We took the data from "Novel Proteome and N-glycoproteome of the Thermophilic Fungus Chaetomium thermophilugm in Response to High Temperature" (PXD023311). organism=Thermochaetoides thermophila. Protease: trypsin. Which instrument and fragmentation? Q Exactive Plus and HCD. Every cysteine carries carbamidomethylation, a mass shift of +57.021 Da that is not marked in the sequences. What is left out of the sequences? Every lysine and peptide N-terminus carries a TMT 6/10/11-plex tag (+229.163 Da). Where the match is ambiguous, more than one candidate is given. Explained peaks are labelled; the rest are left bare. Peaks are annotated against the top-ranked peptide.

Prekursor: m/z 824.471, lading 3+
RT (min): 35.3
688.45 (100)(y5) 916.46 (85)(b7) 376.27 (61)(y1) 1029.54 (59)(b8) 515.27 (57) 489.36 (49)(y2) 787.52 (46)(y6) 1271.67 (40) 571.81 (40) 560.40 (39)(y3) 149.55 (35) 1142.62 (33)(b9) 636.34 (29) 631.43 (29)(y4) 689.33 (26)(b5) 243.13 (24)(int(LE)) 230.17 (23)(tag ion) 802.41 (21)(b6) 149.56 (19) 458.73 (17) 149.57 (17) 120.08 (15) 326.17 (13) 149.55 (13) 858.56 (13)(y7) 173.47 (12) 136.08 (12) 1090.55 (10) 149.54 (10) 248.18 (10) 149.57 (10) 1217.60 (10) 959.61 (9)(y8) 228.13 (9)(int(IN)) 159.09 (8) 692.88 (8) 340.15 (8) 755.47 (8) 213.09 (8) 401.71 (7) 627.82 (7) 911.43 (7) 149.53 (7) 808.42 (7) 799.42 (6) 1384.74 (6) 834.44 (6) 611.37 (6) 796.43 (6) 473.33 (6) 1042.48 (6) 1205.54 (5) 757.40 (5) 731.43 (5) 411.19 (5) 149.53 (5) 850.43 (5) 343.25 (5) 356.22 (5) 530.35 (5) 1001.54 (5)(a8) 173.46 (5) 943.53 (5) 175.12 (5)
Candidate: AGESDINILQLETAVGAAIK
Posterior probability: 99%
Modified residues: only the fixed ones
Calculated mass: 2470.4048 Da
Intensity explained: 54%
Cleavages seen: 13 of 19
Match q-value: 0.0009
Protein: UTP--glucose-1-phosphate uridylyltransferase (CTHT_0053750, G0SBJ0)
Taxon: Chaetomium thermophilum
Observed mass: 2470.391 Da
Stretches of unproven order: A1-D5, Q10-E12